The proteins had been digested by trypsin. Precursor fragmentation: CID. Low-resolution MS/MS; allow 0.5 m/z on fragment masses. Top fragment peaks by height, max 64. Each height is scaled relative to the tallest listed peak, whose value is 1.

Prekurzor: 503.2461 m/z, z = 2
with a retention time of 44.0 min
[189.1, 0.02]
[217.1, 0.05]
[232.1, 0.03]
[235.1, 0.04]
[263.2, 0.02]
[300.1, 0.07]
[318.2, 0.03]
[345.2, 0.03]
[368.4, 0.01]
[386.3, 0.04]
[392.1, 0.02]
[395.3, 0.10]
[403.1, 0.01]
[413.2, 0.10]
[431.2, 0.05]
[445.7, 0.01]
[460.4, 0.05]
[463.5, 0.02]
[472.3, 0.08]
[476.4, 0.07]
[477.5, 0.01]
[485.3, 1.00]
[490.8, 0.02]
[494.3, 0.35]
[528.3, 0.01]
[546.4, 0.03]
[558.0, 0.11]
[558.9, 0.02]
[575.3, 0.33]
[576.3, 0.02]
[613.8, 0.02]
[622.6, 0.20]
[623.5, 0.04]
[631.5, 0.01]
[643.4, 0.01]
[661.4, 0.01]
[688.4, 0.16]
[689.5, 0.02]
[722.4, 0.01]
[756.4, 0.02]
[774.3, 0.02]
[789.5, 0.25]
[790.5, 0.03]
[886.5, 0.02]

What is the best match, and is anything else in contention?
DTTLDDLGR (near certain, 99%)

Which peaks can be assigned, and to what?
| m/z | ion |
|---|---|
| 494.3 | parent-H2O 2+ |
| 575.3 | y5 |
| 789.5 | y7 |
| 688.4 | y6 |
| 413.2 | b4-H2O |
| 395.3 | y7 2+ |
| 300.1 | b3-H2O |
| 431.2 | b4 |
| 460.4 | y4 |
| 217.1 | b2 |
| 386.3 | y7-H2O 2+ |
| 790.5 | y7 M+1 |
| 318.2 | b3 |
| 232.1 | y2 |
| 546.4 | b5 |
| 345.2 | y3 |
| 189.1 | a2 |
| 576.3 | y5 M+1 |
| 774.3 | b7 |
| 756.4 | b7-H2O |
| 689.5 | y6 M+1 |